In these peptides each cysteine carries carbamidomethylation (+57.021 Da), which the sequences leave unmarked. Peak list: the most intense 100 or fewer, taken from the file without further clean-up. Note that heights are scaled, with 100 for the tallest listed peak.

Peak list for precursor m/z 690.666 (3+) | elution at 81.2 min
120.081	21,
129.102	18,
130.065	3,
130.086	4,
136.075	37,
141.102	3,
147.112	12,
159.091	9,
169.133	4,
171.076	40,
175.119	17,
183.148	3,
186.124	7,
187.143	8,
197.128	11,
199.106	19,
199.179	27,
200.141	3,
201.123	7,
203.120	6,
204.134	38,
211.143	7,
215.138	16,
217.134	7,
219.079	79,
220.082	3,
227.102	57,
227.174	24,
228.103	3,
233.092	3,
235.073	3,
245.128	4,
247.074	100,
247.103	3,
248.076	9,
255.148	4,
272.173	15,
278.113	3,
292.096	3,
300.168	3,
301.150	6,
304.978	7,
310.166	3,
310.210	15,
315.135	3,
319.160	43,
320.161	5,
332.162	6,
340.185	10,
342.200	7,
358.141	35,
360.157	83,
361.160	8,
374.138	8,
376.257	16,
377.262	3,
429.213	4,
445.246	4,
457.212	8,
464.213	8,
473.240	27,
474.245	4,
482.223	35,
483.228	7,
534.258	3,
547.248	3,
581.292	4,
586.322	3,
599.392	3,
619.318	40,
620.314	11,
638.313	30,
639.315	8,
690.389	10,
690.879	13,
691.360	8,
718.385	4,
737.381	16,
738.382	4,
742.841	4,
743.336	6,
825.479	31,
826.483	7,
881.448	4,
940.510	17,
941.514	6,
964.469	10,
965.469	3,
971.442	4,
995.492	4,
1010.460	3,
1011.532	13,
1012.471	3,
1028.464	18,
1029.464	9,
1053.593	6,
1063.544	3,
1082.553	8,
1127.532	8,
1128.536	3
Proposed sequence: DMIILPEMVGSM(ox)VGVYN(deam)GK - 0.99
Cleavages seen: 14 of 18; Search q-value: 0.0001; Precursor neutral mass: 2068.976 Da; Order not fixed by the main ion series: D1-M2, P6-M8, S11-M12
Annotation:
- y1-H2O, 129.102
- y1-NH3, 130.086
- imm(Y), 136.075
- y1, 147.112
- int(LP-CO), 183.148
- y2-H2O, 186.124
- int(PE-CO), 199.106
- int(II-CO), 199.179
- y2, 204.134
- int(LP), 211.143
- a2, 219.079
- a2 13C, 220.082
- int(PE), 227.102
- int(II), 227.174
- int(PE) 13C, 228.103
- int(SM(ox)), 235.073
- b2, 247.074
- b2 13C, 248.076
- int(GSM(ox)), 292.096
- y3-H2O, 301.150
- y3, 319.160
- int(GVY), 320.161
- a3, 332.162
- int(LPE), 340.185
- int(PEM), 358.141
- b3, 360.157
- b3 13C, 361.160
- a4, 445.246
- int(PEMV), 457.212
- y4-H2O, 464.213
- b4, 473.240
- b4 13C, 474.245
- y4, 482.223
- y4 13C, 483.228
- y5, 581.292
- b5, 586.322
- y6, 638.313
- y6 13C, 639.315
- y7, 737.381
- y7 13C, 738.382
- y14++, 742.841
- y14++ 13C, 743.336
- y10-CH4SO, 964.469
- y10-CH4SO 13C, 965.469
- y9, 971.442
- y10-H2O, 1010.460
- y10, 1028.464
- y10 13C, 1029.464
- y11-CH4SO, 1063.544
- y11, 1127.532
- y11 13C, 1128.536

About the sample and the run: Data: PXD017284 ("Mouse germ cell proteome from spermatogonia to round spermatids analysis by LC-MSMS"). Source organism: Mus musculus. Experimental condition: material: male germ cells; fraction: fraction 3. enzyme=trypsin. Spectra were acquired by HCD fragmentation; the instrument was Q Exactive HF.